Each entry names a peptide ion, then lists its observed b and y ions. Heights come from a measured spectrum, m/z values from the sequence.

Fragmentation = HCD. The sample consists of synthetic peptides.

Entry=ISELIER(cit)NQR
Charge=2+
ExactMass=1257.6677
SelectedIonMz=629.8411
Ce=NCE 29
175.119  90 y1
201.123  260 b2
303.178  80 y2
330.166  699 b3
408.720  40 y6²⁺
417.220  350 y3
443.250  559 b4
465.262  40 y7²⁺
529.783  20 y8²⁺
556.334  90 b5
573.299  30 y9²⁺
574.306  290 y4
703.348  999 y5
816.432  829 y6
929.516  370 y7
1058.559  210 y8
1084.563  10 b9
1145.591  240 y9

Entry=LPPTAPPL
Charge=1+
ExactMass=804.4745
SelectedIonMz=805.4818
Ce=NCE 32
211.144  110 b2
229.155  180 y2
308.197  20 b3
326.207  999 y3
397.245  30 y4
409.245  20 b4
480.282  230 b5
577.334  50 b6
595.345  30 y6
692.398  180 y7

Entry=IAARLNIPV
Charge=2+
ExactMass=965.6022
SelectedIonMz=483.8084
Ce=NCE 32
185.128  40 b2
215.139  999 y2
320.200  40 b6²⁺
328.223  10 y3
412.267  20 b4
525.351  10 b5
639.394  430 b6
752.478  529 b7
782.488  80 y7
853.525  70 y8

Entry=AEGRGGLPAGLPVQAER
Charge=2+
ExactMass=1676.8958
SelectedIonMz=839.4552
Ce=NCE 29
175.119  143 y1
739.415  999 y15²⁺
979.532  143 b11
1037.574  285 y10

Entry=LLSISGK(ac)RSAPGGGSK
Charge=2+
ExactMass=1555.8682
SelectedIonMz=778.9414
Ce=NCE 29
147.113  180 y1
227.175  240 b2
234.145  140 y2
291.166  60 y3
314.207  270 b3
348.188  130 y4
502.262  999 y6
522.283  30 y11²⁺
565.799  190 y12²⁺
573.299  110 y7
622.341  250 y13²⁺
660.331  40 y8
665.857  989 y14²⁺
722.399  340 y15²⁺
816.432  70 y9
897.552  130 b8
986.538  110 y10
1043.559  300 y11
1055.621  709 b10
1130.591  609 y12
1209.695  50 b12
1243.675  120 y13
1266.716  70 b13
1323.738  60 b14
1330.707  400 y14
1410.770  130 b15

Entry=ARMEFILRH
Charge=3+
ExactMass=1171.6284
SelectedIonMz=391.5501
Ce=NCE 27
156.077  400 y1
213.135  60 y3²⁺
228.146  60 b2
244.618  30 b4²⁺
269.677  60 y4²⁺
312.178  140 y2
318.152  10 b5²⁺
343.211  30 y5²⁺
359.186  90 b3
425.262  999 y3
488.229  669 b4
509.287  140 b8²⁺
538.346  320 y4
551.303  10 y8²⁺
635.297  659 b5
685.414  70 y5
748.381  70 b6

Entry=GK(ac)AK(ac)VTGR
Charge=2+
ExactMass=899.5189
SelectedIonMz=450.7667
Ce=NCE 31
175.119  30 y1
228.134  370 b2
232.140  70 y2
299.171  120 b3
301.685  20 y5²⁺
333.188  190 y3
337.203  20 y6²⁺
422.256  60 y7²⁺
432.257  280 y4
469.277  30 b4
602.362  330 y5
673.399  999 y6

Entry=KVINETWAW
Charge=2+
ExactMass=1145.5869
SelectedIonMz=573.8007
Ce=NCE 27
205.097  999 y1
228.171  20 b2
276.134  450 y2
341.255  90 b3
436.237  30 b7²⁺
455.298  10 b4
462.214  40 y3
563.261  20 y4
584.340  70 b5
685.388  170 b6
806.347  10 y6
871.467  410 b7
942.504  989 b8

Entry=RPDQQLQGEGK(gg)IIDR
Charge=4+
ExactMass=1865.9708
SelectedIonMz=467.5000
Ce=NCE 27
175.119  210 y1
202.119  10 y3²⁺
249.127  110 b4²⁺
254.161  360 b2
258.661  40 y4²⁺
290.146  350 y2
313.156  200 b5²⁺
369.188  280 b3
369.698  140 b6²⁺
379.730  100 y5²⁺
403.230  679 y3
408.240  200 y6²⁺
414.898  20 y10³⁺
433.728  50 b7²⁺
462.238  30 b8²⁺
472.762  80 y7²⁺
497.247  440 b4
500.271  100 y12³⁺
501.272  370 y8²⁺
516.314  649 y4
565.302  220 y9²⁺
621.844  230 y10²⁺
625.305  999 b5
676.339  90 b11²⁺
738.389  200 b6
758.452  50 y5
815.473  230 y6
866.448  30 b7
923.469  20 b8
944.516  40 y7
1001.537  200 y8

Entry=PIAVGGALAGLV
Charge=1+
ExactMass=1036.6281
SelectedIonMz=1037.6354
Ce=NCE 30
211.144  340 b2
282.181  999 b3
381.250  480 b4
438.271  320 b5
495.293  340 b6
566.330  839 b7
679.414  500 b8
750.451  410 b9
807.472  320 b10

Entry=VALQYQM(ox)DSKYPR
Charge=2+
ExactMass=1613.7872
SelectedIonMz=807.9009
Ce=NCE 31
171.113  649 b2
175.119  190 y1
272.172  979 y2
284.197  380 b3
412.255  240 b4
435.235  649 y3
563.330  90 y4
575.319  100 b5
602.277  310 y9²⁺
650.362  809 y5
666.306  320 y10²⁺
703.377  70 b6
722.848  619 y11²⁺
758.367  420 y12²⁺
765.389  400 y6
912.424  490 y7
1040.483  759 y8
1203.546  999 y9
1331.605  120 y10
1343.630  80 b11

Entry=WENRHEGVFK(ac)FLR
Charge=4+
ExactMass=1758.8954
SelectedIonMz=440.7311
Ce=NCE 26
175.119  180 y1
218.139  50 y3²⁺
288.203  370 y2
303.192  40 y4²⁺
316.129  10 b2
362.170  20 b5²⁺
376.726  30 y5²⁺
426.691  40 b6²⁺
435.271  999 y3
455.202  230 b7²⁺
504.736  480 b8²⁺
578.270  460 b9²⁺
605.377  130 y4
663.323  140 b10²⁺
723.332  40 b5
736.857  10 b11²⁺
752.445  20 y5
852.375  20 b6
909.396  20 b7
1008.465  60 b8
1155.533  10 b9

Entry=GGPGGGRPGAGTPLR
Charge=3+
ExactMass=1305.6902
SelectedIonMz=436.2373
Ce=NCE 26
269.124  24 b4
491.283  49 y10²⁺
519.794  317 y11²⁺
548.305  999 y12²⁺
596.831  122 y13²⁺

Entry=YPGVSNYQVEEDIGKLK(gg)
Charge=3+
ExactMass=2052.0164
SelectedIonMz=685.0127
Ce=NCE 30
261.123  30 b2
261.156  270 y1
318.145  30 b3
336.724  40 y5²⁺
374.240  260 y2
417.213  100 b4
502.335  210 y3
504.245  50 b5
559.356  999 y4
618.288  410 b6
672.440  360 y5
781.352  260 b7
787.467  410 y6
896.957  20 y15²⁺
909.410  579 b8
916.510  360 y7
1008.479  250 b9
1045.552  250 y8
1137.521  110 b10
1144.621  90 y9
1381.591  120 b12